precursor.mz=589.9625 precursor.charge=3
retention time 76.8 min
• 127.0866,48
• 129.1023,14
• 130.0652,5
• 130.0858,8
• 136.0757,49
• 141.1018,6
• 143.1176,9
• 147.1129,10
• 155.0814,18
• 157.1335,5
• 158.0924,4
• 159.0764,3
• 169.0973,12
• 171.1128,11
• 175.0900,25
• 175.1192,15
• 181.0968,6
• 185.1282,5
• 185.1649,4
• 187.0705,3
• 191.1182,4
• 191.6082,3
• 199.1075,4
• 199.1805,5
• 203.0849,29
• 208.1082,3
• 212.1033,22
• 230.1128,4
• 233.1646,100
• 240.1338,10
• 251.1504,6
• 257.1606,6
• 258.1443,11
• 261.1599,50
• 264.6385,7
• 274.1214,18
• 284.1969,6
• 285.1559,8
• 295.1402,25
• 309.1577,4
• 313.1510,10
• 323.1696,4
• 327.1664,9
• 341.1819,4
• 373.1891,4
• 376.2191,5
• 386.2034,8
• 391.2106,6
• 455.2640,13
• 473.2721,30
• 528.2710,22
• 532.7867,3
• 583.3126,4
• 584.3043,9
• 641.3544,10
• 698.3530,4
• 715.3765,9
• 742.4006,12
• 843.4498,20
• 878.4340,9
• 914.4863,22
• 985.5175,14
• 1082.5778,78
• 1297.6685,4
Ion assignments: 147.1129 = y1+ +K; 376.2191 = y3+ +TQ; 473.2721 = y4+ +P; 715.3765 = y6+ +NQ; 878.4340 = y7+ +Y; 698.3530 = y12++; 203.0849 = b2+ +AM; 274.1214 = b3+ +A; 373.1891 = b4+ +V; 129.1023 = y1-H2O+; 130.0858 = y1-NH3+; 257.1606 = y2-H2O+; 258.1443 = y2-NH3+; 455.2640 = y4-H2O+; 583.3126 = y5-H2O+; 584.3043 = y5-NH3+; 175.0900 = a2+; 284.1969 = internal-AVL; 309.1577 = internal-QPT-H2O; 327.1664 = internal-QPT; 136.0757 = imm(Y)
Peptide: AMAVLADAFYNQPTQK, probability 99%
Modifications: none
Calculated monoisotopic mass: 1766.8662 Da
Precursor mass error: -0.3 ppm
Share of listed intensity explained: 31%
Cleavages seen: 8 of 15
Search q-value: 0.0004
Protein's organism: Priestia megaterium
Observed mass: 1766.866 Da
Order not fixed by the main ion series: A1-M2, L5-F9, N11-Q12, T14-Q15
Another precursor seems to contribute: FILPGGTPAATTLHICR, charge 3, m/z 589.99; its peaks: 175.1192 = y1+; 261.1599 = b2+; 391.2106 = y3+; 528.2710 = y4+; 641.3544 = y5+; 742.4006 = y6+; 843.4498 = y7+; 914.4863 = y8+; 1082.5778 = y10+; 1297.6685 = y13+

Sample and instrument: Species sampled: Priestia megaterium NBRC 15308 = ATCC 14581. Sample details: strain: NBRC 15308 (ATCC 14581). Protein digestion was performed with trypsin. Acquisition was done on Q Exactive.